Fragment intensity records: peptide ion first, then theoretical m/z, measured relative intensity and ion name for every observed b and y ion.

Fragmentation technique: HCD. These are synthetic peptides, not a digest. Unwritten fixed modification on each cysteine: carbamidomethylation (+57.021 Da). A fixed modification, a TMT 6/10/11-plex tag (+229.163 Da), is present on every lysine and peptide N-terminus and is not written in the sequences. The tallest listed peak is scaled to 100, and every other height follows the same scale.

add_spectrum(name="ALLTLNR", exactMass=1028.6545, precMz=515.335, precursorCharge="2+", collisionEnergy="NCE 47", data=[(175.1190,100,"y1+"),(289.1619,13,"y2+"),(301.2073,81,"b1+"),(402.2459,7,"y3+"),(414.2914,85,"b2+"),(503.2936,7,"y4+"),(527.3754,54,"b3+"),(616.3777,6,"y5+"),(628.4232,27,"b4+"),(729.4617,6,"y6+"),(741.5072,2,"b5+")])

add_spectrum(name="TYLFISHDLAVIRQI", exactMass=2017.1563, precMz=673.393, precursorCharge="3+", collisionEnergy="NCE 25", data=[(416.2616,8,"y3+"),(529.3456,14,"y4+"),(532.8142,35,"y9++"),(546.3080,24,"b7++"),(576.3302,25,"y10++"),(603.8215,100,"b8++"),(628.4141,29,"y5+"),(660.3635,50,"b9++"),(695.8820,54,"b10++"),(699.4512,41,"y6+"),(745.4163,17,"b11++"),(754.4337,17,"b4+"),(801.9583,8,"b12++"),(812.5353,34,"y7+"),(867.5178,24,"b5+"),(927.5622,34,"y8+"),(954.5498,21,"b6+"),(1151.6531,8,"y10+")])

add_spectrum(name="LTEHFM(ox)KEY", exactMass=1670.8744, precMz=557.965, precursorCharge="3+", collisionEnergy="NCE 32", data=[(182.0812,2,"y1+"),(343.2543,5,"b1+"),(355.7054,97,"b4++"),(429.2396,26,"b5++"),(444.3019,8,"b2+"),(481.7464,6,"y5++"),(502.7573,15,"b6++"),(550.2758,7,"y6++"),(573.3445,100,"b3+"),(665.3210,1,"y8++"),(668.3817,31,"y3+"),(710.4034,39,"b4+"),(815.4171,13,"y4+"),(857.4719,2,"b5+"),(962.4855,8,"y5+")])

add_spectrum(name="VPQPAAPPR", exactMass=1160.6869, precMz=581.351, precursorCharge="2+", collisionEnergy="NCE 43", data=[(175.1190,22,"y1+"),(256.1530,2,"y5++"),(272.1717,6,"y2+"),(304.6794,5,"y6++"),(329.2386,99,"b1+"),(369.2245,43,"y3+"),(426.2914,3,"b2+"),(440.2616,11,"y4+"),(511.2987,5,"y5+"),(554.3500,29,"b3+"),(608.3515,49,"y6+"),(722.4398,9,"b5+"),(736.4100,3,"y7+"),(793.4769,11,"b6+"),(833.4628,100,"y8+")])

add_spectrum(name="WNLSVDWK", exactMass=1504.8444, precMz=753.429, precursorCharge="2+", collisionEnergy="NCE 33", data=[(376.2757,21,"y1+"),(416.2495,25,"b1+"),(530.2924,22,"b2+"),(562.3550,100,"y2+"),(643.3765,17,"b3+"),(677.3820,16,"y3+"),(730.4086,16,"b4+"),(776.4504,10,"y4+"),(829.4769,9,"b5+"),(863.4824,20,"y5+"),(944.5039,63,"b6+"),(976.5665,9,"y6+"),(1090.6094,16,"y7+"),(1130.5833,4,"b7+")])

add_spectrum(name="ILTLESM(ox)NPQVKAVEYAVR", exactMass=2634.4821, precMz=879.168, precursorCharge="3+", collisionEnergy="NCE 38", data=[(175.1190,65,"y1+"),(274.1874,5,"y2+"),(343.2543,100,"b1+"),(345.2245,7,"y3+"),(456.3383,65,"b2+"),(508.2878,48,"y4+"),(557.3860,77,"b3+"),(582.8505,9,"y8++"),(632.3848,8,"y9++"),(637.3304,13,"y5+"),(670.4701,47,"b4+"),(696.4141,4,"y10++"),(736.3988,14,"y6+"),(744.9404,45,"y11++"),(799.5127,60,"b5+"),(801.9619,9,"y12++"),(807.4359,30,"y7+"),(886.5447,36,"b6+"),(950.5526,3,"b13++"),(1033.5801,3,"b7+"),(1064.6080,1,"b15++"),(1164.6938,24,"y8+"),(1263.7622,16,"y9+"),(1391.8208,6,"y10+"),(1488.8735,24,"y11+"),(1602.9165,6,"y12+")])

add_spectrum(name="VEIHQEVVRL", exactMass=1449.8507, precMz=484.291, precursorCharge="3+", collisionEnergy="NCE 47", data=[(288.2030,4,"y2+"),(329.2386,29,"b1+"),(354.7157,2,"b4++"),(387.2714,4,"y3+"),(418.7450,2,"b5++"),(458.2812,100,"b2+"),(483.2663,1,"b6++"),(486.3398,6,"y4+"),(571.3653,19,"b3+"),(615.3824,6,"y5+"),(708.4242,3,"b4+"),(743.4410,6,"y6+"),(880.4999,2,"y7+")])